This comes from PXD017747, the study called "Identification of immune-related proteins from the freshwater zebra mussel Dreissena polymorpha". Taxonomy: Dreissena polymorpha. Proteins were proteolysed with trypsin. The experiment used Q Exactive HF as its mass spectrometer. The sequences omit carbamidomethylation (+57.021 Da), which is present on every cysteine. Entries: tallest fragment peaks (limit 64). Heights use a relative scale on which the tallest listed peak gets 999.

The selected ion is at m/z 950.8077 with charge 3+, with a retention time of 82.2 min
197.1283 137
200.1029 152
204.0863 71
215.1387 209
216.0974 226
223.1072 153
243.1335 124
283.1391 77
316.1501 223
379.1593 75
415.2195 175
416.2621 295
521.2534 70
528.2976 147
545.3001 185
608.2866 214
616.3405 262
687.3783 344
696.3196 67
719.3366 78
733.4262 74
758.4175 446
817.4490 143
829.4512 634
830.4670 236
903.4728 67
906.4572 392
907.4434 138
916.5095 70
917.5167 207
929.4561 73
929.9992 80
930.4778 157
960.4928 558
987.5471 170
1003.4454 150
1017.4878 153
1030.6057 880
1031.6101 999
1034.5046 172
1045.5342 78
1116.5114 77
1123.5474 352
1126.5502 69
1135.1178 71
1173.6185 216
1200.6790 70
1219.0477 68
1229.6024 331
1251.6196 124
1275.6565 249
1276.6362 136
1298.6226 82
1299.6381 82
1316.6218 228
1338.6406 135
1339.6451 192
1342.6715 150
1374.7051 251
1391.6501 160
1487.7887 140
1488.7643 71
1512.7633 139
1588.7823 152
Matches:
  SYCEVLGGHLLSPVSQYMAAAAEGALR: more likely than not
Precursor neutral mass: 2849.401 Da
Identified fragments: a2 (223.1072); int. SQY (379.1593); y4 (416.2621); y5 (545.3001); y6 (616.3405); y7 (687.3783); y8 (758.4175); y9 (829.4512); y10 (960.4928); b9 (1003.4454); b10 (1116.5114); y11 (1123.5474); b11 (1229.6024); y12 (1251.6196); b12-H2O (1298.6226); b12 (1316.6218); y13 (1338.6406); y13 M+1 (1339.6451); b14 (1512.7633)